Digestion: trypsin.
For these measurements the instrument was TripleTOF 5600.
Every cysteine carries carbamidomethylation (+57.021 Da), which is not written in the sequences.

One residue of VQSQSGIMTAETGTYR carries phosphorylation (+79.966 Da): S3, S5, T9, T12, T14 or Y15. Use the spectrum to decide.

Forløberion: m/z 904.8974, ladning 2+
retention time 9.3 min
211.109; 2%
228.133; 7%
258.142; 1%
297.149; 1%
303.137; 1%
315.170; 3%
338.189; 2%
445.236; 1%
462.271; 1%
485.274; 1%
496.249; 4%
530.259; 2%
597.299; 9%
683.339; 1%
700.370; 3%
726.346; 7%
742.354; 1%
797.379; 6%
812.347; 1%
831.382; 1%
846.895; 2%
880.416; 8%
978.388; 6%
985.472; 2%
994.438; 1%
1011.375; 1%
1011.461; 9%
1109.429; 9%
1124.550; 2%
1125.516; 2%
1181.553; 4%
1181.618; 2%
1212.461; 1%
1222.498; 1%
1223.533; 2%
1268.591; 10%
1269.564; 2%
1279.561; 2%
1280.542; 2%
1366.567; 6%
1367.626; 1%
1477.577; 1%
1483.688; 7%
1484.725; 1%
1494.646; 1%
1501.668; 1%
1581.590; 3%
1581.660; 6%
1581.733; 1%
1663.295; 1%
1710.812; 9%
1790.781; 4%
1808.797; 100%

The signal assigned to y5 at 597.299, y6 at 726.346 and y7 at 797.379 is compatible with T9 and not with T12. Ion(s) b7 at 700.370, y8 at 978.388 and y9 at 1109.429: match for T9, no match for S5. Supporting ion data: y5 at 597.299, y6 at 726.346 and y7 at 797.379. Fit: T9, not T14. The site is T9, and the peptide is written VQSQSGIMT[Phospho]AETGTYR.

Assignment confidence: very strong
Annotation: 211.109 (b2-NH3), 228.133 (b2), 315.170 (b3), 338.189 (y2), 496.249 (y4), 530.259 (b5), 597.299 (y5), 683.339 (b7-NH3), 700.370 (b7), 726.346 (y6), 742.354 (y14-H3PO4++), 797.379 (y7), 880.416 (y8-H3PO4), 978.388 (y8), 985.472 (b10-H3PO4), 1011.461 (y9-H3PO4), 1109.429 (y9), 1124.550 (y10-H3PO4), 1181.553 (y11-H3PO4), 1222.498 (y10), 1268.591 (y12-H3PO4), 1279.561 (y11), 1366.567 (y12), 1477.577 (y13-NH3), 1483.688 (y14-H3PO4), 1494.646 (y13), 1581.660 (y14), 1808.797 (precursor)